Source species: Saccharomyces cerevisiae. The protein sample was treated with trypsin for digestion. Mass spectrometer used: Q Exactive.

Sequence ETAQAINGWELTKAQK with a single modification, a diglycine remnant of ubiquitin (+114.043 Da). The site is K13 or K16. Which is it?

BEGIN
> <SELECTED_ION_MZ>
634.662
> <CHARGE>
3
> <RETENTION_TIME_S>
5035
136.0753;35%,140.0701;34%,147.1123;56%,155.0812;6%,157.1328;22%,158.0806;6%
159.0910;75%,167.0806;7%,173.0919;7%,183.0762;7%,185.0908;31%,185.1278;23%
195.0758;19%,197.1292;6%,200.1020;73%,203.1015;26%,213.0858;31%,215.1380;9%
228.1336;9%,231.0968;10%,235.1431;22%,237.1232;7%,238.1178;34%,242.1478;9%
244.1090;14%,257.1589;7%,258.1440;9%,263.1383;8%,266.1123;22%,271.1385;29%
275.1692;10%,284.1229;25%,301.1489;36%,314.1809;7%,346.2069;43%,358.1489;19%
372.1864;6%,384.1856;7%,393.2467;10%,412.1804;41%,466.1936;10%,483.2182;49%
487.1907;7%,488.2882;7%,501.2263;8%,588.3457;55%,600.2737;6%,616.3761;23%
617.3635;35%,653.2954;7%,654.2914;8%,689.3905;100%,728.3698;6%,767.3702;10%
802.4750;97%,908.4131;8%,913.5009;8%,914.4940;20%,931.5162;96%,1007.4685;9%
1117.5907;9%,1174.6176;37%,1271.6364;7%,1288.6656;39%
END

With the modification on K13 there is a fit to y1 at 147.1123, y2 at 275.1692 and y3 at 346.2069; with it on K16 there is not. K13 is the modified position, so the peptide reads ETAQAINGWELTK[+114.0429]AQK.

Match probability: 0.90
Fragment ions:
m/z 147.1123: y1
m/z 275.1692: y2
m/z 346.2069: y3
m/z 588.3457: y4
m/z 689.3905: y5
m/z 802.4750: y6
m/z 931.5162: y7
m/z 1117.5907: y8
m/z 1174.6176: y9
m/z 1288.6656: y10
m/z 231.0968: b2
m/z 501.2263: b5
m/z 257.1589: y2-18
m/z 258.1440: y2-17
m/z 913.5009: y7-18
m/z 914.4940: y7-17
m/z 1271.6364: y10-17
m/z 213.0858: b2-18
m/z 284.1229: b3-18
m/z 412.1804: b4-18
m/z 483.2182: b5-18
m/z 767.3702: b8-18
m/z 203.1015: a2
m/z 155.0812: internal-TA-18
m/z 157.1328: internal-AI-28
m/z 173.0919: internal-TA
m/z 185.1278: internal-AI
m/z 197.1292: internal-LT-18
m/z 200.1020: internal-AQ
m/z 215.1380: internal-LT
m/z 228.1336: internal-IN
m/z 244.1090: internal-GW
m/z 271.1385: internal-AQA
m/z 301.1489: internal-TAQ
m/z 314.1809: internal-K[+114.0429]A
m/z 358.1489: internal-NGW
m/z 372.1864: internal-TAQA
m/z 487.1907: internal-NGWE
m/z 159.0910: imm. W